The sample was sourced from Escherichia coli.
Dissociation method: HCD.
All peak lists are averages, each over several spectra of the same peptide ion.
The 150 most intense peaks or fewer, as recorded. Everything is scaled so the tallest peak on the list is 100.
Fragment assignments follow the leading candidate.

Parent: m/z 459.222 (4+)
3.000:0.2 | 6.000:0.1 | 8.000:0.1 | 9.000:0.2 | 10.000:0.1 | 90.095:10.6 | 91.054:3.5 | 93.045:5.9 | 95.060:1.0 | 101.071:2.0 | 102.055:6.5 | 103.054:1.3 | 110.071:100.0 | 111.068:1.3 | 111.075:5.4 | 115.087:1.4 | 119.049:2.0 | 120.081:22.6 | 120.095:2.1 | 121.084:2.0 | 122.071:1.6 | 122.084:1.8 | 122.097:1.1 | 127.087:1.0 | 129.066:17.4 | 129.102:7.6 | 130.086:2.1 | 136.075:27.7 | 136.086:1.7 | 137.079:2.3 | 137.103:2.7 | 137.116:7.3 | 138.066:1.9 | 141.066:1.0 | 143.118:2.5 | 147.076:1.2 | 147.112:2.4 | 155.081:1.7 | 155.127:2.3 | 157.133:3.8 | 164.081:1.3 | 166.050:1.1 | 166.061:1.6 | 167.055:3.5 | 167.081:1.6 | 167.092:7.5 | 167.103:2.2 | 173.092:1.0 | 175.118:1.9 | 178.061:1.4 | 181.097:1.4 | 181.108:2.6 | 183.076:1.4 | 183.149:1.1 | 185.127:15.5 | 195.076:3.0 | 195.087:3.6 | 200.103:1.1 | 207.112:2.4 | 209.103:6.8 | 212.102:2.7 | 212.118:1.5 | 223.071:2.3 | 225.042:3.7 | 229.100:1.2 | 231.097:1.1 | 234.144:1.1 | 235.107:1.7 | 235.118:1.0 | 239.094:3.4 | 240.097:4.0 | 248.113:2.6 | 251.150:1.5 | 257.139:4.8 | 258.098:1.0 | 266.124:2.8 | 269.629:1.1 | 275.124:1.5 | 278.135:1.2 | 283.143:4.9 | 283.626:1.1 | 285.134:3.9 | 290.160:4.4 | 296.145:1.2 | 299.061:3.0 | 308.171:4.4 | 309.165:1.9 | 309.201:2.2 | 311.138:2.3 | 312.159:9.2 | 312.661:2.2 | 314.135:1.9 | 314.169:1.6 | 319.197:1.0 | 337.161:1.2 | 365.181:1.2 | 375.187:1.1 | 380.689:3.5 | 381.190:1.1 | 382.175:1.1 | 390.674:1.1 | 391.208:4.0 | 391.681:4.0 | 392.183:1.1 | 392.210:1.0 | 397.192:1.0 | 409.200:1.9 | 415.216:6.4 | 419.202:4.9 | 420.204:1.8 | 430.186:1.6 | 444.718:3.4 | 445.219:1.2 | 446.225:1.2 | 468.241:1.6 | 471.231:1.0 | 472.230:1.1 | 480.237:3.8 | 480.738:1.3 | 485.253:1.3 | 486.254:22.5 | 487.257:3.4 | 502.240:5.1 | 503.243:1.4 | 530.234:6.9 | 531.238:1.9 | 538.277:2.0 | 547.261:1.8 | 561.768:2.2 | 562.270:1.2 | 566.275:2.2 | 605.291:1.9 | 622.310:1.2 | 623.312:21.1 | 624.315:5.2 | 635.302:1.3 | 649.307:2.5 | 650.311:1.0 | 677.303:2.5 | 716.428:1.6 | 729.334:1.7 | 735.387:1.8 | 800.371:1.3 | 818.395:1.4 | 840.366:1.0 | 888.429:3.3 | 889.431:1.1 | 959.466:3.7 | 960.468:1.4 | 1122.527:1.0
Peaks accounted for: 185.127 y1, 314.169 y2, 415.216 y3, 486.254 y4, 623.312 y5, 312.159 y5²⁺, 380.689 y6²⁺, 409.200 y7²⁺, 888.429 y8, 444.718 y8²⁺, 959.466 y9, 480.237 y9²⁺, 1122.527 y10, 561.768 y10²⁺, 635.302 y11²⁺, 283.143 b5²⁺, 468.241 y4-H2O, 235.118 y4-NH3²⁺, 800.371 y7-NH3, 471.231 y9-H2O²⁺, 240.097 b2-H2O, 547.261 b5-H2O, 102.055 a1, 129.066 int. AG, 155.081 int. AT-H2O, 167.092 int. GH-CO, 173.092 int. AT, 181.108 int. HA-CO, 195.087 int. GH, 200.103 int. AAG, 207.112 int. YA-CO, 209.103 int. HA, 231.097 int. TE, 235.107 int. YA, 251.150 int. LH, 257.139 int. HF-CO, 266.124 int. AGH, 275.124 int. HH, 285.134 int. HF, 308.171 int. GLH, 311.138 int. FY, 337.161 int. AAGH, 382.175 int. FYA, 101.071 Imm-Q, 110.071 Imm-H, 120.081 Imm-F, 136.075 Imm-Y, 111.075 Imm-H M+1, 121.084 Imm-F M+1, 137.079 Imm-Y M+1, 312.661 y5²⁺ M+1, 381.190 y6²⁺ M+1, 445.219 y8²⁺ M+1, 480.738 y9²⁺ M+1, 487.257 y4 M+1, 562.270 y10²⁺ M+1, 624.315 y5 M+1, 889.431 y8 M+1, 960.468 y9 M+1
Possible identities: {"EQGLHFYAAGHHATER(+10)": "99%"}
Modified residues: a heavy SILAC label on R16; Chemical formula: C74[13C]6H114N22[15N]4O24; Backbone bonds with an ion: 11 of 15; Protein: GTP cyclohydrolase 1 type 2 homolog (ybgI, P0AFP6); Location: 205-220; Species: Escherichia coli; Residues the ladder does not order: E1-H5